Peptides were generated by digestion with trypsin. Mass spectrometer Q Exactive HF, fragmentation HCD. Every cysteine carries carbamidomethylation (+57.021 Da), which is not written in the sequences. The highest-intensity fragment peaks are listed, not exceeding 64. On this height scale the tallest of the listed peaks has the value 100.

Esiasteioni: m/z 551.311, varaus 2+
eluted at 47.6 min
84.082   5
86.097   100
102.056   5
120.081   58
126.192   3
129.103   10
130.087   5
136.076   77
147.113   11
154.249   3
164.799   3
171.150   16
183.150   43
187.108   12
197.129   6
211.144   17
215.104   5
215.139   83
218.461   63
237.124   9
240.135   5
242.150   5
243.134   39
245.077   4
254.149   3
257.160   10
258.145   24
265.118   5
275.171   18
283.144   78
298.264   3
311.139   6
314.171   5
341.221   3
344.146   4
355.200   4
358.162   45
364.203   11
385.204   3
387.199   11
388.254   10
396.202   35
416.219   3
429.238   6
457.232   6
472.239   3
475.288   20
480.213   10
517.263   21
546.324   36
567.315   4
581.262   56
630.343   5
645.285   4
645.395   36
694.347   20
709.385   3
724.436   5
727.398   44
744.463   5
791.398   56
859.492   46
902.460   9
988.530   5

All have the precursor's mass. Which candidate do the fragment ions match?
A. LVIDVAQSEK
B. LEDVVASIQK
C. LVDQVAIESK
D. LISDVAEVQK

B
Count the b and y ions that match: 2 for A, 12 for B, 2 for C and 4 for D.

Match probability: 99%
Fragment matches:
m/z 86.097: imm(L/I)
m/z 215.139: a(2)
m/z 859.492: y(8)
m/z 358.162: b(3)
m/z 243.134: b(2)
m/z 546.324: y(5)
m/z 645.395: y(6)
m/z 258.145: y(2)-NH3
m/z 475.288: y(4)
m/z 275.171: y(2)
m/z 147.113: y(1)
m/z 257.160: y(2)-H2O
m/z 129.103: y(1)-H2O
m/z 388.254: y(3)
m/z 429.238: a(4)
m/z 457.232: b(4)
m/z 84.082: imm(K-NH3)
m/z 744.463: y(7)
m/z 130.087: y(1)-NH3
m/z 988.530: y(9)
m/z 314.171: internal DVV
m/z 102.056: imm(E)
m/z 344.146: internal EDV
Further peaks fit a co-eluting peptide: FYPLTGM(+15.99)EK (2+), giving b(2) 311.139, y(4) 480.213, y(5) 581.262, y(6) 694.347, y(7) 791.398